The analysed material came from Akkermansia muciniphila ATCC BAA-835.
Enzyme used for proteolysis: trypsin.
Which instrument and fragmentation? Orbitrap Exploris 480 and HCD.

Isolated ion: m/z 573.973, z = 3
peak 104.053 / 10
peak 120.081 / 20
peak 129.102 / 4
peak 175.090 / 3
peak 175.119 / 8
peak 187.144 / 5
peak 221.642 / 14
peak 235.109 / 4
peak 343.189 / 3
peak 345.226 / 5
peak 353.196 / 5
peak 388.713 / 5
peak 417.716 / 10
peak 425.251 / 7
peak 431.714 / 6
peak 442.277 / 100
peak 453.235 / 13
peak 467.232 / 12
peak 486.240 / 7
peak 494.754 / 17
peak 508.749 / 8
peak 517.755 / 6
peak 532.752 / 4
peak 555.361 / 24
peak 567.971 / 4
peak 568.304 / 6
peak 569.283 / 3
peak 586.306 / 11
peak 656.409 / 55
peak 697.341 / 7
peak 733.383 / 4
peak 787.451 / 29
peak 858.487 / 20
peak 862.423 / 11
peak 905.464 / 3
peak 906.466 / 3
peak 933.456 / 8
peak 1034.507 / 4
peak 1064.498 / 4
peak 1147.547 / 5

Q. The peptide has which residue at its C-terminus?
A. R, arginine.

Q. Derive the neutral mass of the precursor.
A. First m/z − 1.00728, then × 3: 1718.897 Da.

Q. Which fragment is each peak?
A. 442.277 [y4], 656.409 [y6], 787.451 [y7], 555.361 [y5], 858.487 [y8], 120.081 [imm F], 221.642 [y4++], 467.232 [b7++], 586.306 [b4], 862.423 [b6], 104.053 [imm M], 175.119 [y1], 933.456 [b7], 425.251 [y4-NH3], 568.304 [precursor-H2O+++ isotope], 431.714 [b6++], 345.226 [y3], 532.752 [b8++], 1064.498 [b8], 567.971 [precursor-H2O+++], 733.383 [b5], 906.466 [a7 isotope], 569.283 [b4-NH3], 343.189 [b2], 905.464 [a7]

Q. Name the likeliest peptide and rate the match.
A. RWKDFEAMTLPVAR
Confidence in the match: 99%

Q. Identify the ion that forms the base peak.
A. m/z 442.277 = y4; the last 4 residues (PVAR), charge 1+.

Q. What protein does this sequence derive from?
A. Adenylate kinase (adk, B2UQN1), residues 168 to 181.